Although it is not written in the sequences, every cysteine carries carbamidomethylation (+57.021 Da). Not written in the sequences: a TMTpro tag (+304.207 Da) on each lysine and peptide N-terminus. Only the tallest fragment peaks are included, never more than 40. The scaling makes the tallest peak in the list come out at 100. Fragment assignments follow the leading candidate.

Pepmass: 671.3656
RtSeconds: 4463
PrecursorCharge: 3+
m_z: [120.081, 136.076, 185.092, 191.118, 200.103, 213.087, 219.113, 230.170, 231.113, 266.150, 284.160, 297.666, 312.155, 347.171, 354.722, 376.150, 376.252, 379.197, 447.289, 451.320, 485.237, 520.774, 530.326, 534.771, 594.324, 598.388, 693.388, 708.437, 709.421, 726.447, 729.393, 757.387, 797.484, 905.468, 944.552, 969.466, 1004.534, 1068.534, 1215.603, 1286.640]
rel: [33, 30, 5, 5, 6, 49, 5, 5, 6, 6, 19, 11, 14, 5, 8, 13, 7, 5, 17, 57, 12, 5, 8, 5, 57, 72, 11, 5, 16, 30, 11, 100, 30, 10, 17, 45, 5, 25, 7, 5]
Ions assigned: 451.320 [y1]; 598.388 [y2]; 726.447 [y3]; 797.484 [y4]; 944.552 [y5]; 376.252 [b1]; 447.289 [b2]; 594.324 [b3]; 757.387 [b4]; 969.466 [b6]; 1068.534 [b7]; 1215.603 [b8]; 1286.640 [b9]; 708.437 [y3-H2O]; 709.421 [y3-NH3]; 530.326 [b3-CH4SO]; 693.388 [b4-CH4SO]; 905.468 [b6-CH4SO]; 1004.534 [b7-CH4SO]; 729.393 [a4]; 185.092 [internal PD-CO]; 191.118 [internal FA-CO]; 200.103 [internal AQ]; 213.087 [internal PD]; 219.113 [internal FA]; 312.155 [internal PDV]; 347.171 [internal FAQ]; 376.150 [internal YPD]; 120.081 [imm(F)]; 136.076 [imm(Y)]
Peptide matches:
#1 AAM[Oxidation]YPDVFAQFK - very strong
Modified residues: oxidation on M3
Intensity explained: 89%
Bonds covered: 10 of 11
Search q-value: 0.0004

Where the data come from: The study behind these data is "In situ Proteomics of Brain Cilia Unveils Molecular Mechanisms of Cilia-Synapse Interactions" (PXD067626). Species of origin: Mus musculus. The sample: extract: streptavidin-enriched biotinylated proteins; fraction: fraction 10. Enzymatic digestion was performed using trypsin. Fragmentation mode: HCD.